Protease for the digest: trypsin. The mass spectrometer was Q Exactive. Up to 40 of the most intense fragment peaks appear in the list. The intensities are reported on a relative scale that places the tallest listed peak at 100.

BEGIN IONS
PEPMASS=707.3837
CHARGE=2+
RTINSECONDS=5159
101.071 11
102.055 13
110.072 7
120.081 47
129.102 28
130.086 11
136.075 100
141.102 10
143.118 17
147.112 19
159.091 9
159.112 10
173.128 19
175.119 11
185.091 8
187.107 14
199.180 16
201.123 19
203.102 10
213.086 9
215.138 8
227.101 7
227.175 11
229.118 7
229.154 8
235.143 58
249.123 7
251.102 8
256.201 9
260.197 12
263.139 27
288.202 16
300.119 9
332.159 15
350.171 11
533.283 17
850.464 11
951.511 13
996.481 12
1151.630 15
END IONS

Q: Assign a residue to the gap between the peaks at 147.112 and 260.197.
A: The gap comes to 113.085. The residue that fits is leucine or isoleucine (L/I), residue mass 113.084.

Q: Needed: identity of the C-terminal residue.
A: K (lysine).

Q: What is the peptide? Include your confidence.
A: VYSLTGEQYILK
P(correct): 99%

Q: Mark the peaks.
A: 147.112: y1; 260.197: y2; 850.464: y7; 951.511: y8; 1151.630: y10; 263.139: b2; 350.171: b3; 129.102: y1-H2O; 130.086: y1-NH3; 332.159: b3-H2O; 235.143: a2; 173.128: internal-SL-CO; 199.180: internal-IL-CO; 201.123: internal-SL; 215.138: internal-LT; 227.175: internal-IL; 251.102: internal-YS; 101.071: imm Q; 102.055: imm E; 136.075: imm Y

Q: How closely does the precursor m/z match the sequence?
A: theoretical_mz=707.3848; error=-1.6 ppm.

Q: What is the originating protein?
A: Cathepsin D (ctsd, Q8AWD9), residues 332 to 343.

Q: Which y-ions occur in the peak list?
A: y1, y2, y7, y8 and y10.

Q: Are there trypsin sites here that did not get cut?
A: None present.